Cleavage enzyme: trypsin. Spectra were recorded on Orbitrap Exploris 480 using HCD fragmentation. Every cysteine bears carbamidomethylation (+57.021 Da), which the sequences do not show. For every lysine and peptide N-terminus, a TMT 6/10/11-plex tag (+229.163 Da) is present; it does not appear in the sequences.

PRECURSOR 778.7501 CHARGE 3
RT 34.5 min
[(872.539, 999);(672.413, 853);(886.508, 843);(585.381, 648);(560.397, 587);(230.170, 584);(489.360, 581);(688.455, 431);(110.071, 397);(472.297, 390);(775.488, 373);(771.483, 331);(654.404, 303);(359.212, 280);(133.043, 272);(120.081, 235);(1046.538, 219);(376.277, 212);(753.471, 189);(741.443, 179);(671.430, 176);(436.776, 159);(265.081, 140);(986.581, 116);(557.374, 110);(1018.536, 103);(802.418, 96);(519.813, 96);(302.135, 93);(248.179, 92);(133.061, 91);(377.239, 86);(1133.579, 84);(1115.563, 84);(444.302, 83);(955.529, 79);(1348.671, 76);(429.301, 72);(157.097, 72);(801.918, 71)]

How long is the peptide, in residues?
A total of 17 residues.

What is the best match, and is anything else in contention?
EILSVDCSTNNPSQAKL - 99%

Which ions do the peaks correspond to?
y2+ at 489.360, y3+ at 560.397, y4+ at 688.455, y5+ at 775.488, y6+ at 872.539, y6++ at 436.776, y7+ at 986.581, b1+ at 359.212, b2+ at 472.297, b3+ at 585.381, b4+ at 672.413, b5+ at 771.483, b6+ at 886.508, b7+ at 1046.538, b8+ at 1133.579, b10+ at 1348.671, y4-NH3+ at 671.430, b4-H2O+ at 654.404, b5-H2O+ at 753.471, b8-H2O+ at 1115.563, a2+ at 444.302, SVD internal at 302.135, AK internal at 429.301, PSQAK internal at 741.443, C(cam) immonium at 133.043, tag ion at 230.170

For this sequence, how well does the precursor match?
Taking 778.7507 as the calculated m/z, the error equals -0.8 ppm.